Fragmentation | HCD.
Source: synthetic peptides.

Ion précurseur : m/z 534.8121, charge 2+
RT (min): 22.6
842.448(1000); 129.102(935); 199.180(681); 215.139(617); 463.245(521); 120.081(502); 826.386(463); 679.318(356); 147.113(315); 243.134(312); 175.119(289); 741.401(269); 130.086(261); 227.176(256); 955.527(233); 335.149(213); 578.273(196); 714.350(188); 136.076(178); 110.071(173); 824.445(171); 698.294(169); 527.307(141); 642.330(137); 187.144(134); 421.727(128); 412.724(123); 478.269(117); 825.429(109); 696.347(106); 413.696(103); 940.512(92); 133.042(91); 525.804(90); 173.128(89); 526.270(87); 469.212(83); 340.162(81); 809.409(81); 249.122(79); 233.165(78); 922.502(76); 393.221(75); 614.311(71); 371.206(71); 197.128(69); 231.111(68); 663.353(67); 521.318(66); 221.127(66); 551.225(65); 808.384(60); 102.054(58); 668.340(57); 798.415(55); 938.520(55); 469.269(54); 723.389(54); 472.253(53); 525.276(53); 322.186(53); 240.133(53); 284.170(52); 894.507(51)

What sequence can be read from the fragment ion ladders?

The precursor is at m/z 534.8121, its charge is 2+, and its neutral mass is 1067.610 Da.

y series, read from the C-terminus, starting from water plus a proton (19.018):
y1 147.113: +128.095 = K
y2 284.170: +137.057 = H
y3 371.206: +87.036 = S
y4 527.307: +156.101 = R
y5 642.330: +115.023 = D
y6 741.401: +99.071 = V
y7 842.448: +101.047 = T
y8 955.527: +113.079 = L/I
What remains between the final y ion and the whole peptide (MH+)? 113.09 = L/I

b series read N-terminus first; origin at a proton (1.007):
b2 227.176: +226.169 = possibly L/I + L/I
b? 922.502: +695.326 = a stretch that the mass alone does not identify
Step from the last b ion to MH+ less water: 128.10 = K

The matched peptide is ILTVDRSHK, calculated mass 1067.609 Da. These steps cannot tell L from I.

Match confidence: 0.99
Fragment assignments: [(842.448, "y7+"), (129.102, "y1-H2O+"), (199.180, "a2+"), (147.113, "y1+"), (741.401, "y6+"), (130.086, "y1-NH3+"), (227.176, "b2+"), (955.527, "y8+"), (110.071, "imm(H)"), (824.445, "y7-H2O+"), (527.307, "y4+"), (642.330, "y5+"), (421.727, "y7++"), (412.724, "y7-H2O++"), (478.269, "y8++"), (825.429, "y7-NH3+"), (525.804, "p-H2O++"), (922.502, "b8+"), (371.206, "y3+"), (938.520, "y8-NH3+"), (469.269, "y8-H2O++"), (723.389, "y6-H2O+"), (472.253, "TVDR internal"), (284.170, "y2+")]